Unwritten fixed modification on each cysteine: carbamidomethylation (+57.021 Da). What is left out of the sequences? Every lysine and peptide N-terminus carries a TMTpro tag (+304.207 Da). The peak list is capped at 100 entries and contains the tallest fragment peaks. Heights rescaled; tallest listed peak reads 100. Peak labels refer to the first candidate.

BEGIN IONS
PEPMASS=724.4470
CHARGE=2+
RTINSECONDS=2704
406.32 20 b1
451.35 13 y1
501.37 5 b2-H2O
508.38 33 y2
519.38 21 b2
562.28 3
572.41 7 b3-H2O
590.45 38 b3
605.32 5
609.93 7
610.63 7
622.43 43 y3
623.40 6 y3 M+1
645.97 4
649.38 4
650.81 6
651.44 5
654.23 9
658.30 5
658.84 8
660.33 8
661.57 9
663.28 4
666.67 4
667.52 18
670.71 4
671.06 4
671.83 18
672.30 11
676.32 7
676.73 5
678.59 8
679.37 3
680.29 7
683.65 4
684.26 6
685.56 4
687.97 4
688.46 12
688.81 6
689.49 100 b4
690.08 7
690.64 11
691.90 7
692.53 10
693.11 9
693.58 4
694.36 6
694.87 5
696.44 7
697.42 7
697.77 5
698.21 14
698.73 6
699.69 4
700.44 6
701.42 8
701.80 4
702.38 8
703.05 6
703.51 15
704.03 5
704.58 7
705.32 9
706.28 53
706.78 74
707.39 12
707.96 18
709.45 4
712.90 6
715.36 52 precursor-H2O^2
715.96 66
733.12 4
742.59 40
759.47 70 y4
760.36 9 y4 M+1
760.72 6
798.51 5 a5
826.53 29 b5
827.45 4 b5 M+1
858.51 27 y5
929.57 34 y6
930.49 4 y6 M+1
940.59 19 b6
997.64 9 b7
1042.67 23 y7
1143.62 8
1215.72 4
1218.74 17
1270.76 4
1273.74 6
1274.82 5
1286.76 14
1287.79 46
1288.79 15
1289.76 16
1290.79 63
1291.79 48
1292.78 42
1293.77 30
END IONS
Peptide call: TIAVHNGK
Reliability: 99%
Other possibilities: none in contention
Mass error: -0.7 ppm; Matched intensity: 37%; Backbone bonds with an ion: 7 of 7; Species: Streptomyces formicae; Specificity: one end was not made by the enzyme; Residues whose order the peaks leave open: none

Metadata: The specimen is from Streptomyces formicae. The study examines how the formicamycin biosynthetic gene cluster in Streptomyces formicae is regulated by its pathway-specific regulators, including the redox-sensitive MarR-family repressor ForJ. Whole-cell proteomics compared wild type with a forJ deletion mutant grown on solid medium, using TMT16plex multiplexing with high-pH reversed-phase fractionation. Sample conditions: material: whole-cell biomass; medium: SFM agar; time: 5 days growth. The proteins underwent trypsin digestion. The fragmentation method was CID, and the measurements were made on Orbitrap Eclipse. Low-resolution MS/MS; allow 0.5 m/z on fragment masses.